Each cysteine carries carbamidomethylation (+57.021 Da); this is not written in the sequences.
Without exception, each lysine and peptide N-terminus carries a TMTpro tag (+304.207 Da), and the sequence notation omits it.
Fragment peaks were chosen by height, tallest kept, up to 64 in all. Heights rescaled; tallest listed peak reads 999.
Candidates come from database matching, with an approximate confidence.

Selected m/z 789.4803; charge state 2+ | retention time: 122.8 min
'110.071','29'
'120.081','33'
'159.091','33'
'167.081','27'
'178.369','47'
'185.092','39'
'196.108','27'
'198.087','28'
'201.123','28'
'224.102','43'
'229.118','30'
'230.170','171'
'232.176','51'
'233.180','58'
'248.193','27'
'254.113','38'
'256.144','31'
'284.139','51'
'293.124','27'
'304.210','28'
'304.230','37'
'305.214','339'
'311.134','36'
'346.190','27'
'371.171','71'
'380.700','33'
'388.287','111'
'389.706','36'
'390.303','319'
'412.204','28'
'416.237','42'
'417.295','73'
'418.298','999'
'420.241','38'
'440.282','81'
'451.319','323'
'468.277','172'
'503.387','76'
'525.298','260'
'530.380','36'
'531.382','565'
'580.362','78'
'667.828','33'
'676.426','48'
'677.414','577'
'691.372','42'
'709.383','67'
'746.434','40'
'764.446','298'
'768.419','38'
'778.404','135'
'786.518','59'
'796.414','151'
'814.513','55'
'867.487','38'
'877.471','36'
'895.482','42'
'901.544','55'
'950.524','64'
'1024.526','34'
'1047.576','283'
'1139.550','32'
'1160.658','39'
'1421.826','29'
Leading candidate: LLPWSPEK
How sure: firm, 99%
PTMs: only the fixed ones | Molecular formula: C63[13C]14H122N12[15N]4O18 | Calculated mass: 1576.9474 Da | Explained intensity: 65% | Cleavages seen: 7 of 7 | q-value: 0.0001 | Protein match: Inactive pancreatic lipase-related protein 1 (Pnliprp1, Q5BKQ4) | Position in protein: 44-51 | Protein's organism: Mus musculus | Neutral mass: 1576.946 Da
Fragment matches:
  159.091 immonium W
  167.081 internal-SP-H2O
  185.092 internal-SP
  256.144 internal-PW-CO
  284.139 internal-PW
  305.214 cleaved tag
  371.171 internal-PWS
  390.303 a1
  418.298 b1
  451.319 y1
  503.387 a2
  531.382 b2
  580.362 y2
  677.414 y3
  746.434 y4-H2O
  764.446 y4
  786.518 a4
  814.513 b4
  901.544 b5
  950.524 y5
  1047.576 y6
  1160.658 y7

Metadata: Sample origin: Mus musculus. Mouse pancreas tissue from a KRAS G12D PanIN model was analysed to study the role of BCKDK and BCKDH complex loss in pancreatic neoplasia. Phosphopeptides were enriched and quantified with TMT 16-plex labelling. Sample details: material: pancreas tissue; extract: phosphopeptide enrichment (Fe-NTA). Enzyme used for proteolysis: trypsin. Note that the data were acquired on Orbitrap Fusion Lumos with HCD fragmentation.